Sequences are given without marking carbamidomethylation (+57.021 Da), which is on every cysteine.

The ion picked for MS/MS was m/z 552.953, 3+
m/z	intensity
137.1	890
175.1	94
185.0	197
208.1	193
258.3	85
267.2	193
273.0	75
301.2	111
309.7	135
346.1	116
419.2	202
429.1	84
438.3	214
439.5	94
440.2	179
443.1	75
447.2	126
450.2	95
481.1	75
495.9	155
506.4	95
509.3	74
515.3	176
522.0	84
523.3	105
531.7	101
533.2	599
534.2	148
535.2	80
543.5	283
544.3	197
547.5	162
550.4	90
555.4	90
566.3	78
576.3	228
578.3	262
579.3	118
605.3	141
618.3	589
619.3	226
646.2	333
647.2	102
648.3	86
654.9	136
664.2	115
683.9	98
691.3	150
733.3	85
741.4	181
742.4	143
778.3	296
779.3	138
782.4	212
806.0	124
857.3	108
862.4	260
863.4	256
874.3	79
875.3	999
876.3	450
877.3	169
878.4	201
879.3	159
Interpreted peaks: y1 +R(+10) 185.0 | y3 +VY 447.2 | y4 +E 576.3 | y5 +D 691.3 | y5^2 346.1 | y6 +S 778.3 | y7 +P 875.3 | y7^2 438.3 | y8^2 +K(+8) 506.4 | b3 +R(+10)HD 419.2 | b4 +N 533.2 | b4^2 267.2 | b5 +I 646.2 | b6 +K(+8) 782.4 | b7^2 +P 440.2 | a5 618.3 | b4 iso1 534.2 | b5 iso1 647.2 | y6 iso1 779.3 | y7 iso1 876.3
First choice: R(+10)HDNIK(+8)PSDEVYR(+10), high, 99%
Chemical formula: C51[13C]18H109N13[15N]10O23; Organism: Homo sapiens

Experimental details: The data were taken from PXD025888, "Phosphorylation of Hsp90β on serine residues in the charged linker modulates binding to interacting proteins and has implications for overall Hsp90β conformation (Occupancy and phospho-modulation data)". The analysed material came from Homo sapiens. MS used: Orbitrap Fusion. Fragment masses are of low resolution, good to about 0.5 m/z.